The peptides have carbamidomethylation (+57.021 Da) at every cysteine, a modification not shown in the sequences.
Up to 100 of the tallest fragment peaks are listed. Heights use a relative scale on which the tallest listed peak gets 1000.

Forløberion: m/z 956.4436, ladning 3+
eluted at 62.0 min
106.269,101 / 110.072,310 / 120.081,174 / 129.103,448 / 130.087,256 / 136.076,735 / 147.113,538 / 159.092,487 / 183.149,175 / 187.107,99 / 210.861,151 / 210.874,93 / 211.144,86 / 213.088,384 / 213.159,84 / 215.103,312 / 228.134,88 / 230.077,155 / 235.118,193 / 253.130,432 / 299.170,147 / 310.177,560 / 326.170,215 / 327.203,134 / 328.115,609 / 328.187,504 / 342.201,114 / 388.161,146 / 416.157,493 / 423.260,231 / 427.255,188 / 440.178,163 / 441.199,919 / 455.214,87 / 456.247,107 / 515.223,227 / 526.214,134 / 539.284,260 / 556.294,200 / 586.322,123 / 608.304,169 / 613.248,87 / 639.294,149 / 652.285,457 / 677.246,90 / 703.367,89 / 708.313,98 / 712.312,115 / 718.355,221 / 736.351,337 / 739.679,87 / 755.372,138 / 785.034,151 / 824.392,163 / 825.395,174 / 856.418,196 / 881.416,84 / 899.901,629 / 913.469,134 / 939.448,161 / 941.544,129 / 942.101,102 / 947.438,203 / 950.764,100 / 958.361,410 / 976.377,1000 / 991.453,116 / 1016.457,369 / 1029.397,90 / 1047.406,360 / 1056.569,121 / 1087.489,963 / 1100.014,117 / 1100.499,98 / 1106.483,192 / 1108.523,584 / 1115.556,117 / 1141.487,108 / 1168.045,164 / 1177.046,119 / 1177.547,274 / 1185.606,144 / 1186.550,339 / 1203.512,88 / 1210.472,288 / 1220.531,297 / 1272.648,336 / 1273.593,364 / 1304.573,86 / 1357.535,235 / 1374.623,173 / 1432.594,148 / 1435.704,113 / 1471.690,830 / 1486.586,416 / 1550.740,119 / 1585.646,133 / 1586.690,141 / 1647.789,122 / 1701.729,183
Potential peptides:
1. (+43.01)-GEWVHPEIDNPDYSEDKNLYLYK | 85%
2. something else | 15%
Modifications: carbamylation on the N-terminus
Elemental formula: C130H183N31O43
Calculated mass: 2866.3086 Da
Error: +0.1 ppm
Residues the ladder does not order: G1-E2, P6-I8, K17-L19
Interpreted peaks: 110.072 = imm(H), 129.103 = y1-H2O, 130.087 = y1-NH3, 136.076 = imm(Y), 147.113 = y1, 159.092 = imm(W), 230.077 = b2, 310.177 = y2, 388.161 = a3, 416.157 = b3, 423.260 = y3, 455.214 = int. PEID, 515.223 = b4, 586.322 = y4, 652.285 = b5, 718.355 = y11 2+, 824.392 = y13 2+, 881.416 = y14 2+, 941.544 = y7, 950.764 = precursor-NH3 3+, 991.453 = b8, 1056.569 = y8, 1100.014 = y18-NH3 2+, 1106.483 = b9, 1108.523 = y18 2+, 1141.487 = b19 2+, 1168.045 = y19-H2O 2+, 1177.046 = y19 2+, 1177.547 = y19 2+ iso1, 1185.606 = y9, 1203.512 = b10-NH3, 1220.531 = b10, 1272.648 = y10, 1432.594 = b12, 1435.704 = y11, 1550.740 = y12, 1647.789 = y13

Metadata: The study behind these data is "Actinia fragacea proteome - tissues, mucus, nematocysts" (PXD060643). The analysed material came from Actinia fragacea. Sample details: extract: SDT buffer protein extract, trypsin digest. Enzyme: trypsin. Tandem mass spectra were obtained on Q Exactive HF by means of HCD fragmentation.